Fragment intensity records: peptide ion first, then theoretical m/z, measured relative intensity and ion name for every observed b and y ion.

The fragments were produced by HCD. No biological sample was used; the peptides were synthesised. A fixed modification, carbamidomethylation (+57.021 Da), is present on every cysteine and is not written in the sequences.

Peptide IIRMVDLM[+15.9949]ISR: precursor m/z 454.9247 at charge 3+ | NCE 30
175.119 : 160 = y_1+
192.142 : 20 = b_3++
227.175 : 70 = b_2+
257.662 : 50 = b_4++
261.639 : 60 = y_4++
262.151 : 370 = y_2+
318.181 : 90 = y_5++
364.710 : 120 = b_6++
375.235 : 830 = y_3+
383.277 : 100 = b_3+
514.317 : 80 = b_4+
522.270 : 390 = y_4+
568.799 : 220 = y_9++
613.385 : 50 = b_5+
625.341 : 300 = y_10++
635.354 : 90 = y_5+
728.412 : 1000 = b_6+
750.381 : 70 = y_6+
841.496 : 330 = b_7+
988.532 : 40 = b_8+

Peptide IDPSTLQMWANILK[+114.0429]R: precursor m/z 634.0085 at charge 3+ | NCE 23
175.119 : 20 = y_1+
229.118 : 340 = b_2+
379.238 : 20 = y_5++
414.756 : 30 = y_6++
417.257 : 40 = y_2+
507.796 : 20 = y_7++
530.341 : 120 = y_3+
573.316 : 20 = y_8++
627.335 : 10 = b_6+
637.345 : 20 = y_9++
643.425 : 20 = y_4+
693.887 : 20 = y_10++
744.411 : 20 = y_11++
755.393 : 20 = b_7+
757.468 : 80 = y_5+
787.927 : 50 = y_12++
828.505 : 70 = y_6+
836.454 : 1000 = y_13++
886.434 : 30 = b_8+
893.967 : 150 = y_14++
1014.584 : 30 = y_7+
1143.550 : 10 = b_10+
1145.625 : 20 = y_8+

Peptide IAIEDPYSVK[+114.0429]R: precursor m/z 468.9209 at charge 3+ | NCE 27
175.119 : 60 = y_1+
185.128 : 440 = b_2+
258.666 : 30 = y_3++
298.213 : 40 = b_3+
302.182 : 60 = y_4++
383.714 : 20 = y_5++
417.257 : 200 = y_2+
427.255 : 20 = b_4+
432.240 : 640 = y_6++
489.754 : 170 = y_7++
516.325 : 210 = y_3+
542.282 : 180 = b_5+
554.275 : 80 = y_8++
603.357 : 1000 = y_4+
610.817 : 160 = y_9++
639.335 : 210 = b_6+
646.336 : 160 = y_10++
766.421 : 190 = y_5+
802.398 : 30 = b_7+
863.473 : 470 = y_6+
978.500 : 280 = y_7+
1107.543 : 160 = y_8+

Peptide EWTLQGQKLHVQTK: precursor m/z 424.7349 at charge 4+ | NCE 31
147.113 : 219 = y_1+
248.160 : 344 = y_2+
306.677 : 125 = y_5++
316.129 : 16 = b_2+
346.873 : 94 = y_9+++
363.219 : 78 = y_6++
376.219 : 172 = y_3+
389.560 : 62 = y_10+++
427.266 : 375 = y_7++
460.937 : 172 = y_12+++
475.287 : 297 = y_4+
491.296 : 31 = y_8++
519.806 : 1000 = y_9++
583.836 : 688 = y_10++
612.346 : 359 = y_5+
640.378 : 188 = y_11++
690.902 : 47 = y_12++
725.430 : 266 = y_6+
775.410 : 31 = b_13++
853.525 : 125 = y_7+
1038.605 : 31 = y_9+

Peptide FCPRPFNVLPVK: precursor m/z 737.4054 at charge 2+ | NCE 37
147.113 : 720 = y_1+
246.181 : 340 = y_2+
308.106 : 340 = b_2+
343.234 : 1000 = y_3+
403.194 : 10 = b_6++
456.318 : 90 = y_4+
460.216 : 300 = b_7++
509.750 : 180 = b_8++
561.260 : 160 = b_4+
566.292 : 20 = b_9++
583.856 : 20 = y_10++
805.381 : 50 = b_6+
913.551 : 30 = y_8+
919.424 : 820 = b_7+
1018.493 : 790 = b_8+
1131.577 : 710 = b_9+
1166.704 : 100 = y_10+
1228.630 : 10 = b_10+
1327.698 : 40 = b_11+